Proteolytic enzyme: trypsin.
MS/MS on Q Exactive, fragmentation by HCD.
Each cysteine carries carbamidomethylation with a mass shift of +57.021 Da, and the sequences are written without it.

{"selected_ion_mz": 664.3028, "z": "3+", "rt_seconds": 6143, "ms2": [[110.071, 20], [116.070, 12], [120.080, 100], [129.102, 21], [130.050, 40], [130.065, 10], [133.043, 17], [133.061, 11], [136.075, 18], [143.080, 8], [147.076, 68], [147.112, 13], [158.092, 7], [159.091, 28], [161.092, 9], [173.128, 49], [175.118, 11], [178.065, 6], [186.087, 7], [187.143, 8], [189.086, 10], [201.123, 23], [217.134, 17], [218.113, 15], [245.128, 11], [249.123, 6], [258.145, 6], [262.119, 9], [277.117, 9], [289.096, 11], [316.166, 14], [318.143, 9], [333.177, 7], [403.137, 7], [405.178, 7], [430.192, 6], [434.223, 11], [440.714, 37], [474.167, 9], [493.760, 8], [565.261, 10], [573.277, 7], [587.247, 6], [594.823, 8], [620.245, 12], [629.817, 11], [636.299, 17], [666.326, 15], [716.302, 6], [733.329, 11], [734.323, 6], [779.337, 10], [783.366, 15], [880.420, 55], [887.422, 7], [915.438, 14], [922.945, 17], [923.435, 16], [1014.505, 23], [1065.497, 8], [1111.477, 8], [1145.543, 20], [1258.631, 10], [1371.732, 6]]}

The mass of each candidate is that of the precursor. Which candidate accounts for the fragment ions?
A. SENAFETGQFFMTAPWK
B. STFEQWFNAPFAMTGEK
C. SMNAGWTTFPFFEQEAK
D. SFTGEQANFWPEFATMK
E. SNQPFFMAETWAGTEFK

It's B: STFEQWFNAPFAMTGEK.

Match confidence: very strong, 99%
Fragment matches: 120.080 is imm F | 129.102 is y1-H2O | 147.112 is y1 | 159.091 is imm W | 161.092 is a2 | 189.086 is b2 | 258.145 is y2-H2O | 316.166 is internal APF | 318.143 is b3-H2O | 333.177 is y3 | 405.178 is internal FEQ | 434.223 is y4 | 440.714 is y8^2+ | 565.261 is y5 | 636.299 is y6 | 779.337 is b6 | 783.366 is y7 | 880.420 is y8 | 1065.497 is y10 | 1111.477 is b9